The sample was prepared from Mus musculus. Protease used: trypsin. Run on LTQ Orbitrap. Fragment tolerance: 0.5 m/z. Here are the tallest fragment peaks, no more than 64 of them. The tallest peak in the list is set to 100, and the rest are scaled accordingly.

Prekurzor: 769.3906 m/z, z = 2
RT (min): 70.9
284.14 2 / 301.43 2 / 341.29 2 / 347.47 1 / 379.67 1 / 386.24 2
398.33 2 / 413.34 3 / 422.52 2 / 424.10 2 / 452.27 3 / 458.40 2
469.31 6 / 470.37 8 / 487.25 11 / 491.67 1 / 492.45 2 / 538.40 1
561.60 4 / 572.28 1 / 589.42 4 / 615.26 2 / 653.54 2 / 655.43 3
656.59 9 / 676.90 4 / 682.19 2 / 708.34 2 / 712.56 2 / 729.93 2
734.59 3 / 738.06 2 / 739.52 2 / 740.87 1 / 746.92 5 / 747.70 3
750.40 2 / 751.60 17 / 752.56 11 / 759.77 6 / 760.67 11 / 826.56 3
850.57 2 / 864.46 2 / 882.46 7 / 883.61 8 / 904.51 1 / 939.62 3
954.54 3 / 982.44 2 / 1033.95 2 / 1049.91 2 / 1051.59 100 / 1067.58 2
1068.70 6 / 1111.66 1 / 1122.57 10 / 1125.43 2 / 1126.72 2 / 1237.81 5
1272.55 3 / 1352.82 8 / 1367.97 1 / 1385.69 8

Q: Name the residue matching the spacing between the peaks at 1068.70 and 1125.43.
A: Gap 56.73: glycine (G), residue mass 57.02.

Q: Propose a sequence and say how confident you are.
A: GQDDAPAGGIWGFIK(+6.02) (confidence 99%)

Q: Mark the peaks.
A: 1051.59 -> y10, 751.60 -> y6-18, 487.25 -> b5, 752.56 -> y6-18 iso1, 760.67 -> precursor-18^2, 1122.57 -> y11, 656.59 -> y5, 470.37 -> y4, 883.61 -> y8, 1385.69 -> b14, 1352.82 -> y13, 882.46 -> b10, 469.31 -> b5-18, 1068.70 -> b11, 1237.81 -> y12, 676.90 -> y13^2, 954.54 -> y9, 1272.55 -> b13, 452.27 -> y4-18, 655.43 -> b7, 413.34 -> y3, 826.56 -> y7, 1125.43 -> b12, 712.56 -> b8

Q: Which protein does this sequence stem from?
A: Protein PRRC1 (Prrc1, Q3UPH1), residues 202 to 216.

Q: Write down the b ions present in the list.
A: b5, b7, b8, b10, b11, b12, b13 and b14.